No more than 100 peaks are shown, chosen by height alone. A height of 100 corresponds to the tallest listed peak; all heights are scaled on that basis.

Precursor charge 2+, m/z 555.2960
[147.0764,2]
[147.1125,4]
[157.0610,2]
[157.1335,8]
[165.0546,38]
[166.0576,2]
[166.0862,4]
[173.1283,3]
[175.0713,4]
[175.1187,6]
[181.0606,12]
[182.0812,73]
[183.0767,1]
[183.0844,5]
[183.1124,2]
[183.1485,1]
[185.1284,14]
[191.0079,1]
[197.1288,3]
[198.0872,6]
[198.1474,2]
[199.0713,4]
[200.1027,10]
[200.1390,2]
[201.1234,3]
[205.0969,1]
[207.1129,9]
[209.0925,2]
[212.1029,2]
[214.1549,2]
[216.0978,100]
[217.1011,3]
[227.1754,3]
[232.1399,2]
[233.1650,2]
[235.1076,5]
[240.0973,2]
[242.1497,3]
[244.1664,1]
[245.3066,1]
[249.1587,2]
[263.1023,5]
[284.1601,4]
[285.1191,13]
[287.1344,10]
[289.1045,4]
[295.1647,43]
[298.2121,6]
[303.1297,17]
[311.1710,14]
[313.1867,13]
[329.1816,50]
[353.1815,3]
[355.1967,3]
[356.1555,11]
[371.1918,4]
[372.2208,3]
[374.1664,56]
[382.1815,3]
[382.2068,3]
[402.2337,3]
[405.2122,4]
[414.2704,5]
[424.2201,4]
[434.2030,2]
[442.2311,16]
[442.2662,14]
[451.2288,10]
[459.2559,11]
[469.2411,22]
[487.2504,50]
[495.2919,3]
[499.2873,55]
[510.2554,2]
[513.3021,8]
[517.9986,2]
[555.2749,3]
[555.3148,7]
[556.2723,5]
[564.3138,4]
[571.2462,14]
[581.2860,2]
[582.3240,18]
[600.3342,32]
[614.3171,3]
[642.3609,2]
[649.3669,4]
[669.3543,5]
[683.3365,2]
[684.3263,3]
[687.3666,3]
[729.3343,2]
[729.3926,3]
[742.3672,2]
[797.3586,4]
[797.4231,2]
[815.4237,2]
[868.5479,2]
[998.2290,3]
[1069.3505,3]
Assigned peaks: y1 +Y = 182.0812, y2 +L = 295.1647, y4 +SQ = 510.2554, b2 +SS = 175.0713, b3 +Q = 303.1297, b4 +A = 374.1664, b5 +L = 487.2504, b6 +L = 600.3342, b7 +S = 687.3666, b8 +Q = 815.4237, y3-H2O = 405.2122, b2-H2O = 157.0610, b3-H2O = 285.1191, b4-H2O = 356.1555, b5-H2O = 469.2411, b6-H2O = 582.3240, b7-H2O = 669.3543, a2 = 147.0764, a5 = 459.2559, int SQA = 287.1344, int ALL = 298.2121, int LSQ-H2O = 311.1710, int QAL = 313.1867, int LSQ = 329.1816, int LLSQ = 442.2662, y1 iso1 = 183.0844
Assignment: SSQALLSQLY
How sure: very high
PTMs: none; Formula: C49H80N12O17; Calculated mass: 1108.5764 Da; Mass error: +0.9 ppm; Intensity explained: 50%; Bond coverage: 8 of 9; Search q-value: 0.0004; Species: Mus musculus; Observed mass: 1108.577 Da; Cleavage: one end was not made by the enzyme

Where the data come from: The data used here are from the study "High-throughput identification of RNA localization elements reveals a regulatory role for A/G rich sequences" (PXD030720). Sample species: Mus musculus. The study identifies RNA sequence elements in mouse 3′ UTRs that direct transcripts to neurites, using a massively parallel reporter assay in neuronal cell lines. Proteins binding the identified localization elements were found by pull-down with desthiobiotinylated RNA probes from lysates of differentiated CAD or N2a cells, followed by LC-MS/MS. Sample details: material: RNA pull-down eluate from differentiated neuronal cell lysate; extract: desthiobiotinylated RNA affinity purification. Digestion protease: trypsin. These spectra were measured on Q Exactive HF. These are deconvoluted peaks, so an ion of higher charge, the precursor included, can appear at its 1+ m/z.